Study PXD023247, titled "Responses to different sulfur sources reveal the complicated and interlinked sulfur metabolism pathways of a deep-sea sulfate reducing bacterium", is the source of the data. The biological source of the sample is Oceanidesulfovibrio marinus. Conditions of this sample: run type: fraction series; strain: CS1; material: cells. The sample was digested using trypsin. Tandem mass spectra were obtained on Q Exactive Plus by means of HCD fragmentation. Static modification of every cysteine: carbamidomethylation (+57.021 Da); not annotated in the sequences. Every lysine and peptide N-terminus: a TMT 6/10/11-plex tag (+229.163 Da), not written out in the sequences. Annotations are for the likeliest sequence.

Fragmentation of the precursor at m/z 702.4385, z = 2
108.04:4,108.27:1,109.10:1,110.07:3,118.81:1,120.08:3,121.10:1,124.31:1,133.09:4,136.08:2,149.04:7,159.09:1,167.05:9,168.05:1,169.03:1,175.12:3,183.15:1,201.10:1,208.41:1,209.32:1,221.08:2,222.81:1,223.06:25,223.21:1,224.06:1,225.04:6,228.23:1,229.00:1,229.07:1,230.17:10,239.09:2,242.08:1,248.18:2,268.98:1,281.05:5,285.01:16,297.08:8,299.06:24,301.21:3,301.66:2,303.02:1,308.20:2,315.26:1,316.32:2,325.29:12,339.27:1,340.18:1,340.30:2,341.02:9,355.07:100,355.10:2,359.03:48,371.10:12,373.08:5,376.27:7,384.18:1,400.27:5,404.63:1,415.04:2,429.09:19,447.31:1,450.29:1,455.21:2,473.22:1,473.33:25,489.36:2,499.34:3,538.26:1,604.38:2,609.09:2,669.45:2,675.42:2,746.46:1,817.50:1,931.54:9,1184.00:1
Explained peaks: 473.33 y2; 230.17 intact tag; 931.54 b7; 376.27 y1; 400.27 b2; 120.08 immonium F; 301.21 b1; 499.34 b3; 669.45 b5
Proposed sequence: AVVGLFDPK
Reliability: 90%
Molecular formula: C61[13C]8H112N12[15N]2O16 | Calculated mass: 1402.8590 Da | Error: +2.5 ppm | Share of listed intensity explained: 15% | Protein: DNA-binding protein (DQK91_06515, A0A6P1ZJR2) | Residues: 47-55 | Precursor neutral mass: 1402.862 Da